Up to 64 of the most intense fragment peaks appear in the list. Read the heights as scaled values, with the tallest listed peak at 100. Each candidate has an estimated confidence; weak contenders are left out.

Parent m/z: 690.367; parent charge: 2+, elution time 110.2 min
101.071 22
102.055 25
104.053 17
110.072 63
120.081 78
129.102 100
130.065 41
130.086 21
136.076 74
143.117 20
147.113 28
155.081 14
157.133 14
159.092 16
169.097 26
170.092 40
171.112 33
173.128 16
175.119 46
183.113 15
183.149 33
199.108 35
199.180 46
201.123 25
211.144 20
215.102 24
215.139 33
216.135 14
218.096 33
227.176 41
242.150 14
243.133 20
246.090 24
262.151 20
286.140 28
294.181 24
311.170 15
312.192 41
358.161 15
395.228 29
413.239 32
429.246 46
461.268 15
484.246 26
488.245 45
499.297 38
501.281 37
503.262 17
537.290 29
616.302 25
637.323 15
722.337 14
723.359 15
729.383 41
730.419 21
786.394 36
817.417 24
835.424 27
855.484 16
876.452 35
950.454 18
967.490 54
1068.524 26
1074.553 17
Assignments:
120.081  F immonium
171.112  a2
199.108  b2
294.181  b3-H2O
312.192  b3
395.228  b4-H2O
413.239  b4
461.268  y4
484.246  y8^2
723.359  y6
950.454  y8-NH3
967.490  y8
1068.524  y9
Best candidate: TPITPFDFSKLN 90%
Modified residues: none; Molecular formula: C65H98N14O19; Matched intensity: 22%; Backbone bonds with an ion: 5 of 11; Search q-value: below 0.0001; Species: Bacillus atrophaeus; Measured neutral mass: 1378.719 Da; Residues whose order the peaks leave open: T1-P2, P5-F6, D7-F8, S9-N12

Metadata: The material is from Bacillus atrophaeus ATCC 9372. Digest: trypsin. Instrument: Q Exactive HF.